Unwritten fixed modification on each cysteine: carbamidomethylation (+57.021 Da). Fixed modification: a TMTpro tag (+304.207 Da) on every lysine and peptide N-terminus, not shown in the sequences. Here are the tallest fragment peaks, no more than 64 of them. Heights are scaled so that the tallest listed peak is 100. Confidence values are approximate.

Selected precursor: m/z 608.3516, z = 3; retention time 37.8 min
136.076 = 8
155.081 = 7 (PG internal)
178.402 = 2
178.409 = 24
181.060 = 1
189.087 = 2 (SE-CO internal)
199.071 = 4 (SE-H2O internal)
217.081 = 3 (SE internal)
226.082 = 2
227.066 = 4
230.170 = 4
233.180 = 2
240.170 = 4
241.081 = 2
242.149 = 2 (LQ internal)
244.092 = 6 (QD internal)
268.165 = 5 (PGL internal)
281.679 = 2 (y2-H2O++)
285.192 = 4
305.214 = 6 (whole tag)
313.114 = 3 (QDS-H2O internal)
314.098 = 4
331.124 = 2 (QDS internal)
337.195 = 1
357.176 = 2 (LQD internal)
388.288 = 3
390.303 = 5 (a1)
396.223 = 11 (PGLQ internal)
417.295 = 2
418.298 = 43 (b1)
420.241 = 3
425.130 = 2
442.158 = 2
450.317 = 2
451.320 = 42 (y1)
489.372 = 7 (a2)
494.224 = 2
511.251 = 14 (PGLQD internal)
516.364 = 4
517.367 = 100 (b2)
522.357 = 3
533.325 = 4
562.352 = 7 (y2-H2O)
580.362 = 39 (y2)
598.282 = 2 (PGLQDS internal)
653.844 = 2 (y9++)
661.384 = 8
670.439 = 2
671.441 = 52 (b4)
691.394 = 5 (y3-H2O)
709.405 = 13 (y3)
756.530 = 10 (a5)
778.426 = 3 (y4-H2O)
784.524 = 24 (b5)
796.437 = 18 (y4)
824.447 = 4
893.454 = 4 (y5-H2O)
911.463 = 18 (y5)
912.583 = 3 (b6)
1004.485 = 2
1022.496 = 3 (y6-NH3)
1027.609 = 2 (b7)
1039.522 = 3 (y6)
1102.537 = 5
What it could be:
- LVPGLQDSEEK, probability 99%
Chemical formula: C68[13C]14H137N15[15N]4O26
Explained intensity: 81%
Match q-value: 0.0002
Taxon: Homo sapiens
Precursor neutral mass: 1822.033 Da
Order not fixed by the main ion series: P3-G4

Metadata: Sample origin: Homo sapiens. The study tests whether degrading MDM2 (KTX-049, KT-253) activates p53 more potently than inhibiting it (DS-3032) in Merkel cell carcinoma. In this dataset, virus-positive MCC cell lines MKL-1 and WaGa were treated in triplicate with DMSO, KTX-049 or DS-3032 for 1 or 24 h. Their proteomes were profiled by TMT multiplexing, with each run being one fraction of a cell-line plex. The protease used was trypsin. Fragment spectra were generated by HCD and measured on Orbitrap Fusion Lumos.